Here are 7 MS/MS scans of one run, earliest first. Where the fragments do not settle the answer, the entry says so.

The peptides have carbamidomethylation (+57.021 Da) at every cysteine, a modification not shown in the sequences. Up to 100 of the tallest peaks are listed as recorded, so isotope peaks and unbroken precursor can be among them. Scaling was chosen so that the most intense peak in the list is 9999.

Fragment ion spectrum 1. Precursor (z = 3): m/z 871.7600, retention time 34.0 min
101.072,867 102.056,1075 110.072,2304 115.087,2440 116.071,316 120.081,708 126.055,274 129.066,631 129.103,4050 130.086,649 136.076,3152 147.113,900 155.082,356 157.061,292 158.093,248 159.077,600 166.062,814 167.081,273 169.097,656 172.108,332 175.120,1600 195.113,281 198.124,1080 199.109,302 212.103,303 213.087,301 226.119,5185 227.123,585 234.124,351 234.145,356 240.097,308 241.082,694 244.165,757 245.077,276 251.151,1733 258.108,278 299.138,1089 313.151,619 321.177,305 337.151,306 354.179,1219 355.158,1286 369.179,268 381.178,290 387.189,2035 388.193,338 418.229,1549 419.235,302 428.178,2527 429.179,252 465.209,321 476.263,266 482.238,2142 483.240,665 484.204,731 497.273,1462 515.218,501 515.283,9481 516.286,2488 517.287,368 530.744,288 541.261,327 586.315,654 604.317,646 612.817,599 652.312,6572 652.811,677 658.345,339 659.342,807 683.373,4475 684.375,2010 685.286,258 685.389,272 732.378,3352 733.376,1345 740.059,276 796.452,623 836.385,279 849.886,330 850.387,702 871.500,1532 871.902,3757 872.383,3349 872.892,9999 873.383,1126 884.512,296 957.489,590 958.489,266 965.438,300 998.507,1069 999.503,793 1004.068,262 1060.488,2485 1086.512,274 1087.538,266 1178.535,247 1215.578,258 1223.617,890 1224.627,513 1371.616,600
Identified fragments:
147.113 y1
234.145 y2
321.177 y3
418.229 y4
515.283 y5
586.315 y6
683.373 y7
796.452 y8
998.507 y10
1223.617 y12
251.151 b2
476.263 b4
604.317 b5
732.378 b6
957.489 b8
1086.512 b9
1215.578 b10
965.438 b17^2+
129.103 y1-18
130.086 y1-17
497.273 y5-18
1060.488 y20-17^2+
1371.616 b12-18
313.151 SPQ internal
337.151 PQE-18 internal
354.179 PQQ internal
355.158 PQE internal
369.179 PPSS internal
428.178 PQSD internal
482.238 PQQQ internal
484.204 PQEE internal
541.261 PQSDI internal
101.072 imm(Q)
102.056 imm(E)
110.072 imm(H)
419.235 y4 M+1
429.179 PQSD internal M+1
483.240 PQQQ internal M+1
516.286 y5 M+1
517.287 y5 M+2
684.375 y7 M+1
733.376 b6 M+1
958.489 b8 M+1
999.503 y10 M+1
1224.627 y12 M+1
Rank 1: IHPQQQPQEESSPQSDIPAPPSSK as its M+1 isotope - probable
Modified residues: none
Bond coverage: 17 of 23
Measured neutral mass: 2612.258 Da (M+1 peak)

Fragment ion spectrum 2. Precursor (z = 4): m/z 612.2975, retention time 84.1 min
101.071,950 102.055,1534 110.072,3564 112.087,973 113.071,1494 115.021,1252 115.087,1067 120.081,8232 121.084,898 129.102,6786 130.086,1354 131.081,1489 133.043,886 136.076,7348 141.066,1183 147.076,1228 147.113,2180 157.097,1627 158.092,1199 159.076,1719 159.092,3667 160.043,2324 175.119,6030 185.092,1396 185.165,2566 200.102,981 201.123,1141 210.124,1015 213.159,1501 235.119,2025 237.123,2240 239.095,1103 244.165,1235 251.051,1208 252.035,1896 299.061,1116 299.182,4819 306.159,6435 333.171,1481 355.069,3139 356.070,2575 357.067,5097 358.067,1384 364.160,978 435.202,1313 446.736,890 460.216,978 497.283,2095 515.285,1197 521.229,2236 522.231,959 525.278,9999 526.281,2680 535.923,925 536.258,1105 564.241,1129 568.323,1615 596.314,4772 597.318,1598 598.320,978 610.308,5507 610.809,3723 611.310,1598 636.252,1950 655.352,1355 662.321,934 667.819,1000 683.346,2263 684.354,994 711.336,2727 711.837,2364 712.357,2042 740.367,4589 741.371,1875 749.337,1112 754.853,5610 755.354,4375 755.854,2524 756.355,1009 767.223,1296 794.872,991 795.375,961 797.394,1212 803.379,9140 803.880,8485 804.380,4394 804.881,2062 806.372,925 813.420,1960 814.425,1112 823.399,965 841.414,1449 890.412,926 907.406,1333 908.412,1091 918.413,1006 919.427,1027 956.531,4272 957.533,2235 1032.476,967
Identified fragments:
175.119 y1
306.159 y2
435.202 y3
564.241 y4
806.372 y6
610.308 y10^2+
667.819 y11^2+
711.336 y12^2+
754.853 y13^2+
803.379 y14^2+
535.923 y14^3+
299.182 b3
525.278 b5
596.314 b6
683.346 b7
740.367 b8
841.414 b9
158.092 y1-17
1032.476 y8-17
794.872 y14-17^2+
333.171 b7-18^2+
823.399 b9-18
497.283 a5
568.323 a6
655.352 a7
813.420 a9
102.055 imm(E)
112.087 imm(R-17)
526.281 b5 M+1
536.258 y14^3+ M+1
597.318 b6 M+1
598.320 b6 M+2
610.809 y10^2+ M+1
611.310 y10^2+ M+2
684.354 b7 M+1
711.837 y12^2+ M+1
741.371 b8 M+1
755.354 y13^2+ M+1
755.854 y13^2+ M+2
756.355 y13^2+ M+3
795.375 y14-17^2+ M+1
803.880 y14^2+ M+1
804.380 y14^2+ M+2
804.881 y14^2+ M+3
814.425 a9 M+1
Rank 1: RAAPEASGTPSSDAVSRLEEEMR - secure
Modified residues: none
Precursor mass error: +2.2 ppm
Bond coverage: 15 of 22
Measured neutral mass: 2445.161 Da

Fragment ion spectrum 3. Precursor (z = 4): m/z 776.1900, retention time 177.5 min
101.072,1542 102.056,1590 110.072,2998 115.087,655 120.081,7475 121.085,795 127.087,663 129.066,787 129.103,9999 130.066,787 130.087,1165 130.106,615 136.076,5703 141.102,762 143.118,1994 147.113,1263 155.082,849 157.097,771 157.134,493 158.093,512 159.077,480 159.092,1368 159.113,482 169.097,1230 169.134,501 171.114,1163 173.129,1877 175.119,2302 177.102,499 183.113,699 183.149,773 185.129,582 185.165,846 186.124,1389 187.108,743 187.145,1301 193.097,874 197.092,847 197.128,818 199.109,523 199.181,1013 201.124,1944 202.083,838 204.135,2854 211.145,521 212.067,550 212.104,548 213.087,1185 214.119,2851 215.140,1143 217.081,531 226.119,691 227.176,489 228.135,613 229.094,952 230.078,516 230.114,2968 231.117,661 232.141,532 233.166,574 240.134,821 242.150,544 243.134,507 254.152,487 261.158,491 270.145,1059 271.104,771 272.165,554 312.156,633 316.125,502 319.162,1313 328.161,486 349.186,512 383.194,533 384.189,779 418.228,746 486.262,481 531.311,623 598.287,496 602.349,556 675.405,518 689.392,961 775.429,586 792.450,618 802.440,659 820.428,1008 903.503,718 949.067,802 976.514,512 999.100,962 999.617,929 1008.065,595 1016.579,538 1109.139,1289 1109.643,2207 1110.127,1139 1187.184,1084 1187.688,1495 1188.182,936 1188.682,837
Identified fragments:
147.113 y1
204.135 y2
319.162 y3
418.228 y4
531.311 y5
602.349 y6
689.392 y7
903.503 y9
1016.579 y10
999.100 y19^2+
1109.139 y21^2+
1187.184 y23^2+
214.119 b2
328.161 b3
129.103 y1-18
130.087 y1-17
187.108 y2-17
197.092 b2-17
598.287 b6-17
186.124 a2
254.152 PGV internal
316.125 NNS internal
101.072 imm(Q)
136.076 imm(Y)
130.106 y1-18 M+1
1109.643 y21^2+ M+1
1187.688 y23^2+ M+1
1188.182 y23^2+ M+2
1188.682 y23^2+ M+3
Rank 1: VNNSSLIGVGYTQTLRPGVKLTLSALVDGK as its M+1 isotope - probable
Modified residues: none
Bond coverage: 14 of 29
Measured neutral mass: 3100.731 Da (M+1 peak)

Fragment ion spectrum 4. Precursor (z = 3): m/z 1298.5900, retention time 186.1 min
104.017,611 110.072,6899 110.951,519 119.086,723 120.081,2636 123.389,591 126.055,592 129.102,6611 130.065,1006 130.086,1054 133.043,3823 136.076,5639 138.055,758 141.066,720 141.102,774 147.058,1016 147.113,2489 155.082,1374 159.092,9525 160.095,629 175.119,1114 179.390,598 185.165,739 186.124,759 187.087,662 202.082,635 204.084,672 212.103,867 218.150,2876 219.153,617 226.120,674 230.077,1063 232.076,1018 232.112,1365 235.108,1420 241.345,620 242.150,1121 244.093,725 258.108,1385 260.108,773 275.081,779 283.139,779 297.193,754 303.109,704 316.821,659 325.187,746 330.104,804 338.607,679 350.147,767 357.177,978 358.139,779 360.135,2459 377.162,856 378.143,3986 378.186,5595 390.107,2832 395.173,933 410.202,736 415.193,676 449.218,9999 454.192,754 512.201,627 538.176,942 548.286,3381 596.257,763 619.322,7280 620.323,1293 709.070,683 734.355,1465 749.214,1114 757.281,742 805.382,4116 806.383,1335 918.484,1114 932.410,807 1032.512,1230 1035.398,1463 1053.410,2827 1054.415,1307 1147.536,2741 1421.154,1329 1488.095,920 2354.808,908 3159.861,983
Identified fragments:
147.113 y1
218.150 y2
378.186 y3
449.218 y4
548.286 y5
619.322 y6
734.355 y7
805.382 y8
918.484 y9
1032.512 y10
1147.536 y11
129.102 y1-18
130.086 y1-17
155.082 PG internal
186.124 GK internal
202.082 ND-28 internal
226.120 PGA internal
230.077 ND internal
232.076 AC internal
242.150 LQ internal
244.093 QD internal
258.108 ADA internal
275.081 CN internal
325.187 PGAV internal
357.177 LQD internal
390.107 CND internal
415.193 NDGK internal
110.072 imm(H)
133.043 imm(C(cam))
136.076 imm(Y)
159.092 imm(W)
160.095 imm(W) M+1
219.153 y2 M+1
620.323 y6 M+1
806.383 y8 M+1
Rank 1: (carb)-YWCNDGKTPGAVNACHLSCSALLQDNIADAVACAK - favoured; alternatively YWCNDGK(carb)TPGAVNACHLSCSALLQDNIADAVACAK - outside chance
Same sequence; the site is what is uncertain.
Measured neutral mass: 3892.748 Da

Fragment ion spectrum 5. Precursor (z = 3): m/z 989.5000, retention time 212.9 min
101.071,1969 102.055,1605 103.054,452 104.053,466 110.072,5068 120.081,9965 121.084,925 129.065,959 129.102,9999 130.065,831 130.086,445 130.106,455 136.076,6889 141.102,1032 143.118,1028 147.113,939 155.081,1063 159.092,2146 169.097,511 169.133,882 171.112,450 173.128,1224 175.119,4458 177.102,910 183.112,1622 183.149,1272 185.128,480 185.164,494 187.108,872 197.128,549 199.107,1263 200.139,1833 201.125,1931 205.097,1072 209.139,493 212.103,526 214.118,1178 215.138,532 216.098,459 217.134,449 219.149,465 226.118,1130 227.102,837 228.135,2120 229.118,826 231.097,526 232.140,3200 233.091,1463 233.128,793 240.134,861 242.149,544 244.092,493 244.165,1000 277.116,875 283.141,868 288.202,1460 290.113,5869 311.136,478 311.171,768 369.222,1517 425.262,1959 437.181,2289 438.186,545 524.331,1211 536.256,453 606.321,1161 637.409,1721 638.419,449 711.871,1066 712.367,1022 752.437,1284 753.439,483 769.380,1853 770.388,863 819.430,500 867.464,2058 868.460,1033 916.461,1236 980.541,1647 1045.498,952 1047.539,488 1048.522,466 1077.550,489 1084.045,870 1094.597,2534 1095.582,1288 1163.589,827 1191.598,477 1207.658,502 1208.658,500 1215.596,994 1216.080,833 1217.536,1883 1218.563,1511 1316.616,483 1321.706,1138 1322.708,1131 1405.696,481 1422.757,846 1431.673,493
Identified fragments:
175.119 y1
288.202 y2
425.262 y3
524.331 y4
637.409 y5
752.437 y6
867.464 y7
980.541 y8
1094.597 y9
1207.658 y10
1321.706 y11
1422.757 y12
711.871 y12^2+
606.321 b6
769.380 b7
916.461 b8
1045.498 b9
1217.536 b11
1316.616 b12
1077.550 y9-17
169.097 b2-17
102.055 imm(E)
110.072 imm(H)
120.081 imm(F)
136.076 imm(Y)
121.084 imm(F) M+1
712.367 y12^2+ M+1
753.439 y6 M+1
770.388 b7 M+1
868.460 y7 M+1
1208.658 y10 M+1
1322.708 y11 M+1
Rank 1: KGYGSIYFEGDVN(deam)LTNLNLDDIVHIR - favoured; alternatively KGYGSIYFEGDVNLTN(deam)LNLDDIVHIR - outside chance
Same sequence; the site is what is uncertain.
Measured neutral mass: 2965.478 Da

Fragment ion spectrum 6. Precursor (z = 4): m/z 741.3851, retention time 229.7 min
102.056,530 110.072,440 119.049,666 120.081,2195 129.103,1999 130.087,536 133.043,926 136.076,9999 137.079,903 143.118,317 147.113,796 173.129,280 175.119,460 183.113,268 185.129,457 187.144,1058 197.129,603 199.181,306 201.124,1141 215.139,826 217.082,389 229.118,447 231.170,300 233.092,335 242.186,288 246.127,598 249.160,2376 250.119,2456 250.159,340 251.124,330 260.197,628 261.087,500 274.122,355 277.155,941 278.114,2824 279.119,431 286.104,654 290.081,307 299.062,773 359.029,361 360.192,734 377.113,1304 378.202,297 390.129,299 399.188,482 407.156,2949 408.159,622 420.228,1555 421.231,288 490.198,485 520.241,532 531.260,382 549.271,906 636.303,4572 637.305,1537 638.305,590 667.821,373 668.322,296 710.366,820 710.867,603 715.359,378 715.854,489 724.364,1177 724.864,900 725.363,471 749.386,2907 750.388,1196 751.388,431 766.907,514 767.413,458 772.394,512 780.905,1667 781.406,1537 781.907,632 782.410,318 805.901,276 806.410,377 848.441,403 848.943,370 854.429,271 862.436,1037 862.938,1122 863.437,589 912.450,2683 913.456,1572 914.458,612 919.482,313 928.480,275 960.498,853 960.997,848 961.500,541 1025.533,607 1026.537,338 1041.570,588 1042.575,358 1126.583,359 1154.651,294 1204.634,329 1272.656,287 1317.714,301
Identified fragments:
147.113 y1
260.197 y2
420.228 y3
549.271 y4
636.303 y5
749.386 y6
912.450 y7
1025.533 y8
1126.583 y9
278.114 b2
407.156 b3
520.241 b4
667.821 b11^2+
724.364 b12^2+
780.905 b13^2+
862.436 b14^2+
848.441 b21^3+
129.103 y1-18
130.087 y1-17
242.186 y2-18
531.260 y4-18
261.087 b2-17
390.129 b3-17
715.359 b12-18^2+
715.854 b12-17^2+
960.498 b16-18^2+
250.119 a2
173.129 IS-28 internal
183.113 IS-18 internal
187.144 TL-28 internal
197.129 TL-18 internal
201.124 IS internal
215.139 TL internal
217.082 SE internal
246.127 CL-28 internal
249.160 IY-28 internal
274.122 CL internal
277.155 IY internal
290.081 EC internal
360.192 YIT-18 internal
377.113 SEC internal
378.202 YIT internal
490.198 ISEC internal
102.056 imm(E)
133.043 imm(C(cam))
136.076 imm(Y)
137.079 imm(Y) M+1
251.124 a2 M+1
279.119 b2 M+1
408.159 b3 M+1
421.231 y3 M+1
637.305 y5 M+1
638.305 y5 M+2
668.322 b11^2+ M+1
724.864 b12^2+ M+1
725.363 b12^2+ M+2
750.388 y6 M+1
751.388 y6 M+2
781.406 b13^2+ M+1
781.907 b13^2+ M+2
782.410 b13^2+ M+3
862.938 b14^2+ M+1
863.437 b14^2+ M+2
913.456 y7 M+1
914.458 y7 M+2
960.997 b16-18^2+ M+1
961.500 b16-18^2+ M+2
1026.537 y8 M+1
Rank 1: NYEIKNEADRTLIYITLYISECLK - secure
Modified residues: only the fixed ones
Precursor mass error: -1.5 ppm
Bond coverage: 16 of 23
Measured neutral mass: 2961.511 Da

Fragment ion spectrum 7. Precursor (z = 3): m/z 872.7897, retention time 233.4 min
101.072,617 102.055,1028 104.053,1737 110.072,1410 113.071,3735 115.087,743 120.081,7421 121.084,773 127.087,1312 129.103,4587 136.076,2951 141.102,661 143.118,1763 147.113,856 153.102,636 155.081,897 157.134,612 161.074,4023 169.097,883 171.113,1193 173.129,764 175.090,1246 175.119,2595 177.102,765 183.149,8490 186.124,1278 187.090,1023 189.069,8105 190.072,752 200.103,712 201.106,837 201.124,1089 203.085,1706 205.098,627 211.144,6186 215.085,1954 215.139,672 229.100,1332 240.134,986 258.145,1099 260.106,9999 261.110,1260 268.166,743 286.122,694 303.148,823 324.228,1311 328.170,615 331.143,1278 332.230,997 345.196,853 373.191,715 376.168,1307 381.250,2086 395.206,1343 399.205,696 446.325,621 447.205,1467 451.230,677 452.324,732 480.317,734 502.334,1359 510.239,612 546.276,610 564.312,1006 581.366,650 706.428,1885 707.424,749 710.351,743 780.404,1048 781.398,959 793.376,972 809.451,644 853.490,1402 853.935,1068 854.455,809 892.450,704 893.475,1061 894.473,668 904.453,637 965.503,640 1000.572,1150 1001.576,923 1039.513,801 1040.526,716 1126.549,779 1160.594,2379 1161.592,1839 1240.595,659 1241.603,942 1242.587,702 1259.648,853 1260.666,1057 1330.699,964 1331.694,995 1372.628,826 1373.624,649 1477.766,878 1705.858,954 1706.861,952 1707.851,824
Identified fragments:
147.113 y1
332.230 y3
502.334 y5
706.428 y7
853.490 y8
1000.572 y9
1160.594 y10
1259.648 y11
1330.699 y12
1477.766 y13
1705.858 y15
189.069 b2
260.106 b3
331.143 b4
129.103 y1-18
161.074 a2
303.148 a4
240.134 AAP internal
258.145 GVT internal
324.228 PII internal
376.168 PMF internal
381.250 PIIG internal
447.205 PMFA internal
480.317 PIIGV internal
546.276 PMFAV internal
581.366 PIIGVT internal
104.053 imm(M)
120.081 imm(F)
121.084 imm(F) M+1
190.072 b2 M+1
261.110 b3 M+1
1001.576 y9 M+1
1161.592 y10 M+1
1331.694 y12 M+1
1706.861 y15 M+1
1707.851 y15 M+2
Rank 1: GMAAPIIGVTPMFAVCFFGFGLGKK - secure
Modified residues: only the fixed ones
Precursor mass error: +0.2 ppm
Bond coverage: 14 of 24
Measured neutral mass: 2615.347 Da

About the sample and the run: The sample analysed here came from Homo sapiens. The sample: material: peripheral blood mononuclear cells; treatment: untreated control; extract: nuclear proteins; method: Q Exactive LC-MS/MS. The enzyme used for digestion was trypsin. The technique used to fragment the peptides was HCD.